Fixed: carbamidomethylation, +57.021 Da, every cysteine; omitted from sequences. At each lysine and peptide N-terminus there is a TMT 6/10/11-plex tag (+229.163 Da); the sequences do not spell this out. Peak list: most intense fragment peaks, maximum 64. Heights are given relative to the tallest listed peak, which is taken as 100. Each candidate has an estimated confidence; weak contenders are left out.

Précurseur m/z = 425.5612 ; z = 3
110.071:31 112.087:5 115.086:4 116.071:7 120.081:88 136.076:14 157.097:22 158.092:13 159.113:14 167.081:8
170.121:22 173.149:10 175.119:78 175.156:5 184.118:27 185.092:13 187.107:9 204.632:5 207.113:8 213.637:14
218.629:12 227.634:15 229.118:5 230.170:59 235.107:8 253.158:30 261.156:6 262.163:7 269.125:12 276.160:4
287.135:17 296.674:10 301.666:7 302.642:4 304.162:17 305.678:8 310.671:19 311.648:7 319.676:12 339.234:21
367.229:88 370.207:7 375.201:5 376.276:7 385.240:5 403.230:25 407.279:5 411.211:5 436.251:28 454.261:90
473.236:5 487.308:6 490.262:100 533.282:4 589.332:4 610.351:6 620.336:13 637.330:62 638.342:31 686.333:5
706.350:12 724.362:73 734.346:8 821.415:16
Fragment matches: 110.071 = imm. H | 112.087 = imm. R-NH3 | 120.081 = imm. F | 157.097 = internal-SP-CO | 158.092 = y1-NH3 | 159.113 = internal-SV-CO | 167.081 = internal-SP-H2O | 175.119 = y1 | 184.118 = b1++ | 185.092 = internal-SP | 187.107 = internal-SV | 207.113 = internal-SF-CO | 218.629 = b2-H2O++ | 227.634 = b2++ | 229.118 = internal-VE | 230.170 = cleaved tag | 235.107 = internal-SF | 276.160 = b3++ | 287.135 = y2-NH3 | 304.162 = y2 | 310.671 = b4-H2O++ | 319.676 = b4++ | 339.234 = a1 | 367.229 = b1 | 403.230 = y3 | 411.211 = y7++ | 436.251 = b2-H2O | 454.261 = b2 | 473.236 = y4-NH3 | 490.262 = y4 | 610.351 = a4 | 620.336 = b4-H2O | 637.330 = y5 | 638.342 = b4 | 706.350 = y6-H2O | 724.362 = y6 | 821.415 = y7
Hits:
1. HSPSFSVER, 99%
PTMs: only the fixed ones
Molecular formula: C53[13C]4H88N15[15N]O17
Monoisotopic mass: 1273.6618 Da
Precursor mass error: -0.0 ppm
Matched intensity: 82%
Bond coverage: 8 of 8

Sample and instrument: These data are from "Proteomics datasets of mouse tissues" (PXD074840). Sample: Mus musculus. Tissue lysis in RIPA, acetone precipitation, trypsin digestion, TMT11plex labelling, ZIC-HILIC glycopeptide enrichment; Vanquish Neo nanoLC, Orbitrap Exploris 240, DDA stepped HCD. Protease used: trypsin. MS/MS on Orbitrap Exploris 240, fragmentation by HCD.